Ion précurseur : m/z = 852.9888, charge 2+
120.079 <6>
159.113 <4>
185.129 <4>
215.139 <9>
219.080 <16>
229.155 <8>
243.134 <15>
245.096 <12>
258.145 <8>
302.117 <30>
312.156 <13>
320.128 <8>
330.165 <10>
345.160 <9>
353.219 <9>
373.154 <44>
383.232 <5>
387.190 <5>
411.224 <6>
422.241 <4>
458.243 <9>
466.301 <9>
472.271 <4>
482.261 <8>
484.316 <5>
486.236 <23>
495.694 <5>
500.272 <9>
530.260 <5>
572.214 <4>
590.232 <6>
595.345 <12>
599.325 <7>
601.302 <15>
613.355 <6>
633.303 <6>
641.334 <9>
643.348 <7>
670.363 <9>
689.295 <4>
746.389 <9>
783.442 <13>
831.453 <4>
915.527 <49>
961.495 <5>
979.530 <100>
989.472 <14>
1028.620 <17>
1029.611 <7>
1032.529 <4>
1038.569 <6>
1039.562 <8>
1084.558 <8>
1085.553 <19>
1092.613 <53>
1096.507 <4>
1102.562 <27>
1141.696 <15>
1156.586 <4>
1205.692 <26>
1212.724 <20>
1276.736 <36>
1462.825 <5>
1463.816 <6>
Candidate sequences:
#1 LESVAILPQLFM[Oxidation]ISK (99%)
Modified residues: oxidation on M12
Calculated mass: 1703.9532 Da
Precursor mass error: +5.8 ppm
Matched intensity: 52%
Bond coverage: 7 of 14
Precursor neutral mass: 1703.963 Da
Stretches of unproven order: L1-E2, P8-L10, F11-K15
Peak assignments:
120.079 <6> = imm(F)
159.113 <4> = unassigned
185.129 <4> = unassigned
215.139 <9> = a2
219.080 <16> = unassigned
229.155 <8> = unassigned
243.134 <15> = b2
245.096 <12> = unassigned
258.145 <8> = SVA internal
302.117 <30> = unassigned
312.156 <13> = b3-H2O
320.128 <8> = unassigned
330.165 <10> = b3
345.160 <9> = unassigned
353.219 <9> = unassigned
373.154 <44> = unassigned
383.232 <5> = unassigned
387.190 <5> = ESVA internal
411.224 <6> = b4-H2O
422.241 <4> = unassigned
458.243 <9> = unassigned
466.301 <9> = unassigned
472.271 <4> = unassigned
482.261 <8> = b5-H2O
484.316 <5> = unassigned
486.236 <23> = unassigned
495.694 <5> = unassigned
500.272 <9> = b5
530.260 <5> = unassigned
572.214 <4> = unassigned
590.232 <6> = unassigned
595.345 <12> = b6-H2O
599.325 <7> = unassigned
601.302 <15> = unassigned
613.355 <6> = b6
633.303 <6> = PQLFM[Oxidation] internal
641.334 <9> = y5
643.348 <7> = unassigned
670.363 <9> = unassigned
689.295 <4> = unassigned
746.389 <9> = PQLFM[Oxidation]I internal
783.442 <13> = unassigned
831.453 <4> = unassigned
915.527 <49> = y8-CH4SO
961.495 <5> = unassigned
979.530 <100> = y8
989.472 <14> = unassigned
1028.620 <17> = y9-CH4SO
1029.611 <7> = unassigned
1032.529 <4> = unassigned
1038.569 <6> = unassigned
1039.562 <8> = unassigned
1084.558 <8> = unassigned
1085.553 <19> = unassigned
1092.613 <53> = y9
1096.507 <4> = unassigned
1102.562 <27> = unassigned
1141.696 <15> = y10-CH4SO
1156.586 <4> = unassigned
1205.692 <26> = y10
1212.724 <20> = unassigned
1276.736 <36> = y11
1462.825 <5> = y13
1463.816 <6> = y13 isotope

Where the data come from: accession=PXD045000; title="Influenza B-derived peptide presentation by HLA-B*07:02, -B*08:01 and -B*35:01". Species: Homo sapiens. Take into account that no protease digestion was applied to these peptides. Instrument: Q Exactive.